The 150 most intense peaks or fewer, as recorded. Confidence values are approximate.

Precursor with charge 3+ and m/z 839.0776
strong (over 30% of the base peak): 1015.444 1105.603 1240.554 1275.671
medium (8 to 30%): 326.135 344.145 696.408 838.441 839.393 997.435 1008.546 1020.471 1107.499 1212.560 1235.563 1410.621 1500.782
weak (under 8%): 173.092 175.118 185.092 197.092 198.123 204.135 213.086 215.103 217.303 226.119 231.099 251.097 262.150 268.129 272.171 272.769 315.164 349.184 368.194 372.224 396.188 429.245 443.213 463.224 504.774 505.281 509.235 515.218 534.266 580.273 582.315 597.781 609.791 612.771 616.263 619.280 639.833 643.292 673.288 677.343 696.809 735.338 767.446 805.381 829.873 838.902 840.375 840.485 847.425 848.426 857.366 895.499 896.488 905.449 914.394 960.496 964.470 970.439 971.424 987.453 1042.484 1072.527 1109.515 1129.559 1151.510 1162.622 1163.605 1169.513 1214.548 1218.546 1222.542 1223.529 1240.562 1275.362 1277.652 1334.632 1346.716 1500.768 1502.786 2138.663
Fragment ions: y2 (204.14); y4 (372.22); y5 (429.25); y8 (696.41); y9 (767.45); y11 (895.50); y12 (1008.55); y12(2+) (504.77); y13 (1105.60); y14 (1162.62); y15 (1275.67); y16 (1346.72); y18 (1500.78); b5 (515.22); b6 (616.26); b7 (673.29); b9 (857.37); b10 (914.39); b11 (1015.44); b13 (1169.51); b14 (1240.55); b16 (1410.62); b23(2+) (987.45); b11-H2O (997.44); b13-H2O (1151.51); b14-H2O (1222.54); b14-NH3 (1223.53); b16-H2O(2+) (696.81); a14 (1212.56); PS internal (185.09); ET-H2O internal (213.09); PGA internal (226.12); ET internal (231.10); P[Oxidation]GP internal (268.13); PGAP[Oxidation]G internal (396.19); P[Oxidation]GPP[Oxidation]GA internal (509.24)
Peptide: GDRGETGPSGTPGAP[Oxidation]GPP[Oxidation]GAAGPIGPAGK (prob. 0.90)
Modified residues: oxidation on P15 and oxidation on P18; Calculated mass: 2514.2099 Da; Precursor mass error: +0.4 ppm; Protein: Chihuahua (col1a1a, Q6U1J5); Organism: Danio rerio; Precursor neutral mass: 2514.211 Da; Order not fixed by the main ion series: G1-E5, P8-S9, P12-G13, G19-A20, G22-P23, P26-A27, G28-K29

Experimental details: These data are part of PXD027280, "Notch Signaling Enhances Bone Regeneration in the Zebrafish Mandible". Sampled organism(s): Danio rerio. Experimental condition: material: regenerating mandible tissue. The proteins were cleaved with trypsin. The mass spectrometer was Q Exactive HF. Peaks come from MaxQuant's processed lists, in which most multiply charged fragments are given as 1+.